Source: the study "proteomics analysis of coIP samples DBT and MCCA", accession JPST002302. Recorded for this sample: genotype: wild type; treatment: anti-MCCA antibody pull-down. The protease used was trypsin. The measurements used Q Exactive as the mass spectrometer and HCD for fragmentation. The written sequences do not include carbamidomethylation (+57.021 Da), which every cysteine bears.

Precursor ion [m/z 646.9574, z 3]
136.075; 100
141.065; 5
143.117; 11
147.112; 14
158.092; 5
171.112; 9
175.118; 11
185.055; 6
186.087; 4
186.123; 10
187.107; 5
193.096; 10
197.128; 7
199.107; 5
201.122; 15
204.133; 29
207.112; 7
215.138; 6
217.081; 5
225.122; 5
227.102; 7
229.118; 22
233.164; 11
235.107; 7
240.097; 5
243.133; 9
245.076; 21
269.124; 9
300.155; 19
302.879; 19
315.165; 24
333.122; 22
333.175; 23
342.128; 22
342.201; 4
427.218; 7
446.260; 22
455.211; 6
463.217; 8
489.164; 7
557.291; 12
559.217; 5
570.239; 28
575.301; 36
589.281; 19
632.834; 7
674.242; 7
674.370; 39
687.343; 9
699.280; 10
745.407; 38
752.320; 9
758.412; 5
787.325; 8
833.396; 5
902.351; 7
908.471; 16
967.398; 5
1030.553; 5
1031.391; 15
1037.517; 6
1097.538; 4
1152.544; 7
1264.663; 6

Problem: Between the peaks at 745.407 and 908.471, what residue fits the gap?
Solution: The difference is 163.064, which corresponds to tyrosine (Y), residue mass 163.063.

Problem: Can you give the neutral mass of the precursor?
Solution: By the relation M = (m/z − 1.00728) × 3, M is 1937.850 Da.

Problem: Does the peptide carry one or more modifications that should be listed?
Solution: The answer is yes: oxidation on M3.

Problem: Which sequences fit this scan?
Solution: NAM(ox)PEDIDEYAVEIEGK - very strong, 99%

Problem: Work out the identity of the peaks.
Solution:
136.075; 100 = imm Y
141.065; 5 = ?
143.117; 11 = AV-CO internal
147.112; 14 = y1
158.092; 5 = a2
171.112; 9 = AV internal
175.118; 11 = ?
185.055; 6 = ?
186.087; 4 = b2
186.123; 10 = y2-H2O
187.107; 5 = y2-NH3
193.096; 10 = ?
197.128; 7 = ?
199.107; 5 = PE-CO internal
201.122; 15 = DI-CO internal
204.133; 29 = y2
207.112; 7 = YA-CO internal
215.138; 6 = EI-CO internal
217.081; 5 = ED-CO internal
225.122; 5 = EI-H2O internal
227.102; 7 = PE internal
229.118; 22 = DI internal
233.164; 11 = ?
235.107; 7 = YA internal
240.097; 5 = ?
243.133; 9 = EI internal
245.076; 21 = ED internal
269.124; 9 = b3-CH4SO
300.155; 19 = AVE internal
302.879; 19 = ?
315.165; 24 = y3-H2O
333.122; 22 = b3
333.175; 23 = y3
342.128; 22 = PED internal
342.201; 4 = VEI internal
427.218; 7 = ?
446.260; 22 = y4
455.211; 6 = PEDI internal
463.217; 8 = EYAV internal
489.164; 7 = M(ox)PED internal
557.291; 12 = y5-H2O
559.217; 5 = b5
570.239; 28 = PEDID internal
575.301; 36 = y5
589.281; 19 = ?
632.834; 7 = ?
674.242; 7 = b6
674.370; 39 = y6
687.343; 9 = ?
699.280; 10 = PEDIDE internal
745.407; 38 = y7
752.320; 9 = ?
758.412; 5 = ?
787.325; 8 = b7
833.396; 5 = ?
902.351; 7 = b8
908.471; 16 = y8
967.398; 5 = b9-CH4SO
1030.553; 5 = ?
1031.391; 15 = b9
1037.517; 6 = y9
1097.538; 4 = ?
1152.544; 7 = y10
1264.663; 6 = ?

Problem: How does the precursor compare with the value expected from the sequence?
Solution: Theoretical m/z = 646.9594, thus error = -3.1 ppm.

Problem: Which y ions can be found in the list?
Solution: y1, y2, y3, y4, y5, y6, y7, y8, y9 and y10.